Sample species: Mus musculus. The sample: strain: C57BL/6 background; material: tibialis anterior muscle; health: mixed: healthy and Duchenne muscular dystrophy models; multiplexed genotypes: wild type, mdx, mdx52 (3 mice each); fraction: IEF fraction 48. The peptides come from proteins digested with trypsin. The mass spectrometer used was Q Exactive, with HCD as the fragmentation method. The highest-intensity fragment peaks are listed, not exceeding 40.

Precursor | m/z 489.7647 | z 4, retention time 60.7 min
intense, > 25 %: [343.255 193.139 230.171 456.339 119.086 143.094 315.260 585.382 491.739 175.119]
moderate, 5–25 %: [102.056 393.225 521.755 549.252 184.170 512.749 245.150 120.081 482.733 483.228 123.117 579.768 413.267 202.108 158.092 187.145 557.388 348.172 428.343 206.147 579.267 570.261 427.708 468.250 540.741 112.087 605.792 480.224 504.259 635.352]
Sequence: [TMT6plex]-LLETIDQLQLEFAR with a calcium ion in place of two protons (+37.947 Da); the site is not settled
Est. probability: 0.90
Protein: Alpha-actinin-3 (Actn3, O88990)
Annotation: {"imm E": 102.056, "imm R-17": 112.087, "imm F": 120.081, "y1-17": 158.092, "y1": 175.119, "intact tag": 230.171, "a1": 315.260, "b1": 343.255, "y3": 393.225, "a2": 428.343, "b2": 456.339, "y4-18": 504.259, "a3": 557.388, "y9-18^2": 570.261, "y9^2": 579.267, "y9^2 iso1": 579.768, "b3": 585.382, "y5": 635.352}